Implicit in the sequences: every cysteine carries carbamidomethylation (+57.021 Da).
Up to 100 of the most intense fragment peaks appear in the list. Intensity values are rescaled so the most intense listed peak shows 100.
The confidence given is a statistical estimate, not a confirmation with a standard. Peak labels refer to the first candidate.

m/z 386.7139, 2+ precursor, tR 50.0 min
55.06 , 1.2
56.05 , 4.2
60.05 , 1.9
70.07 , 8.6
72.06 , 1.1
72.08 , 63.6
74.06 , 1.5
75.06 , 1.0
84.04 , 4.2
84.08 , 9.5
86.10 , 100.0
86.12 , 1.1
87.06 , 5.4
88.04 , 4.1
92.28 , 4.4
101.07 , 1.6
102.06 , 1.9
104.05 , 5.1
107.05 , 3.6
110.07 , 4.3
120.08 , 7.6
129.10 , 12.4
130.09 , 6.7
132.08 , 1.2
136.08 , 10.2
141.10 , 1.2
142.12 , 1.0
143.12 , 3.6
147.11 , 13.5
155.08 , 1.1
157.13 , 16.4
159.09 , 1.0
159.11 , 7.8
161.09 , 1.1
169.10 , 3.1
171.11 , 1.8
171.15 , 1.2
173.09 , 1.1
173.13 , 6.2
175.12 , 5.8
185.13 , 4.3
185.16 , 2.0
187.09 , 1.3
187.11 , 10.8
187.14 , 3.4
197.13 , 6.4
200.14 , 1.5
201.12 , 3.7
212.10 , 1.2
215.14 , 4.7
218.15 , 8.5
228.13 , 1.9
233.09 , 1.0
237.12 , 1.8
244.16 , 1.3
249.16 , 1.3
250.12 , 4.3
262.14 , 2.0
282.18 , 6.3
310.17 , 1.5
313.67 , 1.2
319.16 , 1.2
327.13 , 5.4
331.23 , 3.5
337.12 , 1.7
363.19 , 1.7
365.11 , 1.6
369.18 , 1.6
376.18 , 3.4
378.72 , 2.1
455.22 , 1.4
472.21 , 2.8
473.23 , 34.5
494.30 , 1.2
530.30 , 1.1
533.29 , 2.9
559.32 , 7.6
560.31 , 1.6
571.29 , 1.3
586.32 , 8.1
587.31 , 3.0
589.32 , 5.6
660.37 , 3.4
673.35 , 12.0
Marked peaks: 147.11: y1, 262.14: y2, 319.16: y3, 376.18: y4, 473.23: y5, 237.12: y5 2+, 586.32: y6, 673.35: y7, 187.11: b2, 129.10: y1-H2O, 130.09: y1-NH3, 455.22: y5-H2O, 169.10: b2-H2O, 282.18: b3-H2O, 159.11: a2, 155.08: int. PG, 173.13: int. SL-CO, 201.12: int. SL, 212.10: int. PGG, 327.13: int. PGGD, 60.05: imm S, 70.07: imm P, 72.08: imm V, 84.08: imm K-NH3, 86.10: imm L/I, 88.04: imm D
Possible sequences:
1. VSLPGGDK (99%)
Formula: C33H57N9O12 | Calculated mass: 771.4127 Da | Share of listed intensity explained: 65% | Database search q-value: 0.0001 | From protein: Nucleoside-diphosphate kinase (THAPSDRAFT_2386, B8BU77) | Position in protein: 299-306 | Neutral mass: 771.413 Da | Order taken from the database: none

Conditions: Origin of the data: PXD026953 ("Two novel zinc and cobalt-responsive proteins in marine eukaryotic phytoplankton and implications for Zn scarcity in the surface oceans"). Sample conditions: organism: Thalassiosira pseudonana; strain: CCMP1335; material: whole cells; treatment: zinc added (no cobalt); time: log phase; medium: EDTA-buffered trace metal seawater medium. The protease here was trypsin. Instrument = Q Exactive.